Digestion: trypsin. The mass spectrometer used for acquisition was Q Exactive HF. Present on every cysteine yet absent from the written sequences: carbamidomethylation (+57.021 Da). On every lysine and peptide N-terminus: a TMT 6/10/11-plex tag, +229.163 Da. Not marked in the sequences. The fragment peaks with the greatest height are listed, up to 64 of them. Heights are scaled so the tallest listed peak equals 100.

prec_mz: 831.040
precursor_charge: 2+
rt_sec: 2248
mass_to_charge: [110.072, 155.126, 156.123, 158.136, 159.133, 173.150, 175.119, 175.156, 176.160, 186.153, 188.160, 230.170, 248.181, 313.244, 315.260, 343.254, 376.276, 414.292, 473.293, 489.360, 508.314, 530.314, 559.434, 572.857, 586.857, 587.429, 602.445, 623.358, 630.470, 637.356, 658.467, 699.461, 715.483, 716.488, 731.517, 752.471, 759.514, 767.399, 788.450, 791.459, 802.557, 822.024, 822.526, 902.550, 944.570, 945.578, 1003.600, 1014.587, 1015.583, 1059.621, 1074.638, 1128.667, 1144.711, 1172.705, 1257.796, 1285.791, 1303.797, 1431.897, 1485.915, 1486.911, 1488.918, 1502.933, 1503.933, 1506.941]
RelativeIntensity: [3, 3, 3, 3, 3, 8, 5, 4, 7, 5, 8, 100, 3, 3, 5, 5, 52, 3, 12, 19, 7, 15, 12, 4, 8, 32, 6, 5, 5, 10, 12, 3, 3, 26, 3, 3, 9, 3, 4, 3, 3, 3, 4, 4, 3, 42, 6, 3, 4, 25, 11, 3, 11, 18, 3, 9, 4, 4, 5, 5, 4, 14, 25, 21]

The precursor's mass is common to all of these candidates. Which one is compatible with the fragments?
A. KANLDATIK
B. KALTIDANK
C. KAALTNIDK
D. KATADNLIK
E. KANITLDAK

D (KATADNLIK). b and y ion matches: 9 for A, 6 for B, 6 for C, 17 for D and 6 for E.

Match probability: 0.90
What each peak is:
230.17,cleaved tag
376.28,y1
473.29,b5²⁺
489.36,y2
530.31,b6²⁺
559.43,a1
586.86,b7²⁺
587.43,b1
602.45,y3
630.47,a2
658.47,b2
699.46,y4-NH3
716.49,y4
731.52,a3
759.51,b3
822.02,precursor-H2O²⁺
822.53,precursor-NH3²⁺
902.55,y6
945.58,b5
1003.60,y7
1059.62,b6
1074.64,y8
1144.71,a7
1172.71,b7
1257.80,a8
1285.79,b8